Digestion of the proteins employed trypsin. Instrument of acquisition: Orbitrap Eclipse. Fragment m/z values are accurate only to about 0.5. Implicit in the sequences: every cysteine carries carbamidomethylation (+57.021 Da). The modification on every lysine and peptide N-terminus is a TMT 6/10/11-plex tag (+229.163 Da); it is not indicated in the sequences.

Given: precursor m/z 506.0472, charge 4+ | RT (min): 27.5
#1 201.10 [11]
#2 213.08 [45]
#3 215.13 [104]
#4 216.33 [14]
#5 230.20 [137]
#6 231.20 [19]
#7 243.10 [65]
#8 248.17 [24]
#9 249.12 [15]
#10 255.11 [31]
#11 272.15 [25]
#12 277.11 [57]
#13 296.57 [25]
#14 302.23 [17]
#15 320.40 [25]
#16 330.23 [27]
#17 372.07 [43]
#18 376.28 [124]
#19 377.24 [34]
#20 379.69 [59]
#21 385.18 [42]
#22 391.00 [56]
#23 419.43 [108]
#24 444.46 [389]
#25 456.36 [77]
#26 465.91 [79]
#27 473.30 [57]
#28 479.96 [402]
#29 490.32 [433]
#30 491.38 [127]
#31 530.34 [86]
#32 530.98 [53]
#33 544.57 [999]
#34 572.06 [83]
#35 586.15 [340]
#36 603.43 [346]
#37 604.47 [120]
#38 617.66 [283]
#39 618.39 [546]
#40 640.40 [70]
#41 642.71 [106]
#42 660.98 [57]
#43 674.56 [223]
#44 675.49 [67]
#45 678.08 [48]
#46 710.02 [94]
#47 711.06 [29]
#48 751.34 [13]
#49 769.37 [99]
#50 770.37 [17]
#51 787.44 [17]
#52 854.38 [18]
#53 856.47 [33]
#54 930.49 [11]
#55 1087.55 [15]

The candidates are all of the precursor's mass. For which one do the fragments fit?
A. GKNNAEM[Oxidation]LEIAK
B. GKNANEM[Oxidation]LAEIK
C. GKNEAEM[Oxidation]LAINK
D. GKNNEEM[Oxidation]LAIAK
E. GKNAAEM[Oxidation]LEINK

Pick C, GKNEAEM[Oxidation]LAINK. How many b and y ions match? 3 for A, 3 for B, 13 for C, 3 for D and 6 for E.

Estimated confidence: 0.99
Peak assignments: y1 = 376.28, y1 isotope = 377.24, b3(2+) = 379.69, b4(2+) = 444.46, y2-NH3 = 473.30, b5(2+) = 479.96, y2 = 490.32, y2 isotope = 491.38, b6(2+) = 544.57, y3 = 603.43, y3 isotope = 604.47, b7(2+) = 617.66, y4 or b8(2+) = 674.56, b9(2+) = 710.02, b6 = 1087.55